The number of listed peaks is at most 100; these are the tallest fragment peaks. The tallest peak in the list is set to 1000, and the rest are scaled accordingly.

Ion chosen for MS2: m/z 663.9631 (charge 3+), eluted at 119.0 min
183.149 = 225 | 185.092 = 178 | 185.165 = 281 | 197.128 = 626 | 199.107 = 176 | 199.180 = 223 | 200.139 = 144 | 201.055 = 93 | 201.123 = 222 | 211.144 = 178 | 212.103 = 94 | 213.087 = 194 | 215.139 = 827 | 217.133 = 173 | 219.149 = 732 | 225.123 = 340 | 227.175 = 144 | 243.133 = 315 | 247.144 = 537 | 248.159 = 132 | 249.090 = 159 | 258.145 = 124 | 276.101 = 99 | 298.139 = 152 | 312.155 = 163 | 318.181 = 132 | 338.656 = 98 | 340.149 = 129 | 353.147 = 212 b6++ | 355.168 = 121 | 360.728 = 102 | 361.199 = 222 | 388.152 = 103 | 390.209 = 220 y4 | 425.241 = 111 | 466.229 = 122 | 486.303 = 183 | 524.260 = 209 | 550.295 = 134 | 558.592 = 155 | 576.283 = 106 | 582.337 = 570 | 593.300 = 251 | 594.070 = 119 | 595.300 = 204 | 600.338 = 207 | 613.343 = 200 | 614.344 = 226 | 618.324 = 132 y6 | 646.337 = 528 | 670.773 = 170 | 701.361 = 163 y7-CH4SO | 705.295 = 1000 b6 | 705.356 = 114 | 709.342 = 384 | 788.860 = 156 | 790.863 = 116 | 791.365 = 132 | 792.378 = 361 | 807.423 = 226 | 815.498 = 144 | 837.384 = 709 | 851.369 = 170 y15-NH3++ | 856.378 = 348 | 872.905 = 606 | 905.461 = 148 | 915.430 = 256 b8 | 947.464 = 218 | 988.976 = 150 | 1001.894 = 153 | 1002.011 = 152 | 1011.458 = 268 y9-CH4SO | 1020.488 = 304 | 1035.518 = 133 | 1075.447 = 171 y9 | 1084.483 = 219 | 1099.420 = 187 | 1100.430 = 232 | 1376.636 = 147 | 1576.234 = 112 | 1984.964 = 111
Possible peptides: {"DRDGFNPLYM(+15.99)M(+15.99)LDSGAR": "90%"}
PTMs: oxidation on M10 and oxidation on M11
Intensity explained: 14%
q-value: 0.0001
Organism: Chlorobaculum tepidum
Precursor neutral mass: 1988.867 Da
Probably co-isolated: ELDLM(+15.99)NAYWR/2 at m/z 663.81, with b2 243.13, y2 361.20, y3 524.26, y4 595.30, y5 709.34, y6 856.38, y8 1084.48

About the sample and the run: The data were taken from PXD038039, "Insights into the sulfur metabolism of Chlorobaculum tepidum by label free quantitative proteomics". Taxon: Chlorobaculum tepidum TLS. Label-free proteomics of the green sulfur bacterium Chlorobaculum tepidum at different metabolic states: sulfur production (10 h), start (20 h) and end (40 h) of sulfur consumption after incubation. Whole cell lysates and purified extracellular sulfur globules were analysed. Sample conditions: material: whole cell lysate; time: 40 hours post incubation. Peptides were generated by digestion with trypsin. Acquired with HCD fragmentation.